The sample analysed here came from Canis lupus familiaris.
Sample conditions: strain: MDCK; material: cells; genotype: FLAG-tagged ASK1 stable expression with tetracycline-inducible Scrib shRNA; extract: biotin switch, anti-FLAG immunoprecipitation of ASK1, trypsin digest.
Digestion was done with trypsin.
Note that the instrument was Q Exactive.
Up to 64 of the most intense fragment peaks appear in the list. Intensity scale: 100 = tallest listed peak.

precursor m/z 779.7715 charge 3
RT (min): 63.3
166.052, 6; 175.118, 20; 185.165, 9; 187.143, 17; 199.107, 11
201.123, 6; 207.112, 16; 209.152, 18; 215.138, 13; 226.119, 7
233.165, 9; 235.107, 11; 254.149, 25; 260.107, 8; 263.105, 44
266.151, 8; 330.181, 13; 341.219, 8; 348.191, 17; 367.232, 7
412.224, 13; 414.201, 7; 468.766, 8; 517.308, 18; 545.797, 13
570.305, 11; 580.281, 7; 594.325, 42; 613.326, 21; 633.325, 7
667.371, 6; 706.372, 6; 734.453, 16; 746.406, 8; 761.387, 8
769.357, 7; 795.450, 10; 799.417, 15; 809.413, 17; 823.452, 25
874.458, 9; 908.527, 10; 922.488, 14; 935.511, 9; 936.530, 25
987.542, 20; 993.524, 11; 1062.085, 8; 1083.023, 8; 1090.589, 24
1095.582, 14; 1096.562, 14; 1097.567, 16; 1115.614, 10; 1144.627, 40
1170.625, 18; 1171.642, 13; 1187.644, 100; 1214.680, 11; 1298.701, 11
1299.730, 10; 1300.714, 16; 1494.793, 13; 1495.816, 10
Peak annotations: y1 (175.118), y4 (517.308), y6 (809.413), y7 (922.488), y8 (993.524), y9 (1090.589), y9^2 (545.797), y10 (1187.644), y10^2 (594.325), y11 (1300.714), y13 (1494.793), y16^2 (935.511), y19^2 (1062.085), b2 (215.138), y10-NH3 (1170.625), a2 (187.143), int PGV (254.149), int PPA (266.151), int ALY (348.191), int PGVI (367.232)
Candidate sequences:
  LTPGVIYVGHLPPALYETQIR [very strong]
Modified residues: none | Monoisotopic mass: 2336.2893 Da | Intensity explained: 42% | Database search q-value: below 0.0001 | Order not shown by the fragments: L1-T2, P3-V5, I6-V8, G9-H10, Y16-E17, T18-I20